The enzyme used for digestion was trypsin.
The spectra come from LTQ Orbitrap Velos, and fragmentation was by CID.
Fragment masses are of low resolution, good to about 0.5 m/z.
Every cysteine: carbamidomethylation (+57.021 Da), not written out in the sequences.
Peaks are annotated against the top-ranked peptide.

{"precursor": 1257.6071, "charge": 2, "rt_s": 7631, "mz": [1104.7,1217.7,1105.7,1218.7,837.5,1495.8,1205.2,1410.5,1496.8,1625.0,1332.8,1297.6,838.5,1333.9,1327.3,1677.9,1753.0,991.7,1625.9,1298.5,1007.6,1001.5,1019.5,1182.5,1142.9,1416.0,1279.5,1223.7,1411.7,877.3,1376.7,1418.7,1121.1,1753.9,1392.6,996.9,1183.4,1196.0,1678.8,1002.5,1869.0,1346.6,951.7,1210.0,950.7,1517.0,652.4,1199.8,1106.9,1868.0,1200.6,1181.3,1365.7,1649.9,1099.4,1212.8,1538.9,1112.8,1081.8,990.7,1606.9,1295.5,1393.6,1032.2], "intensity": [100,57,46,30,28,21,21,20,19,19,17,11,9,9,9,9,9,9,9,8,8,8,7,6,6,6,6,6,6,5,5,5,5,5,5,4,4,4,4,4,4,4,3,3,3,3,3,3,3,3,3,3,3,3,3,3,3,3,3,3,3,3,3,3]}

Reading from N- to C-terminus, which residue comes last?
Residue: arginine (R).

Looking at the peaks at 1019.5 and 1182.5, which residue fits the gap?
The interval measures 163.0 and matches tyrosine (Y), residue mass 163.1.

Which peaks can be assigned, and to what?
y7 = 837.5, y8 = 950.7, y9 = 1007.6, y10 = 1104.7, y11 = 1217.7, y12 = 1332.8, y13 = 1495.8, y14 = 1625.0, y15 = 1753.0, y16 = 1868.0, b9 = 1019.5, b10 = 1182.5, b11 = 1297.6, b12 = 1410.5, b15 = 1677.9, y5-NH3 = 652.4, y9-NH3 = 990.7, y11-H2O = 1199.8, y14-H2O = 1606.9, b9-H2O = 1001.5, b11-H2O = 1279.5, b12-H2O = 1392.6, y7 isotope = 838.5, y10 isotope = 1105.7, b10 isotope = 1183.4, y11-H2O isotope = 1200.6, y11 isotope = 1218.7, b11 isotope = 1298.5, y12 isotope = 1333.9, b12 isotope = 1411.7, y13 isotope = 1496.8, y14 isotope = 1625.9, b15 isotope = 1678.8, y15 isotope = 1753.9, y16 isotope = 1869.0

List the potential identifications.
TSDDDIDKEYDLPGLPALAFYR
Estimated probability: 0.99
Close rivals: none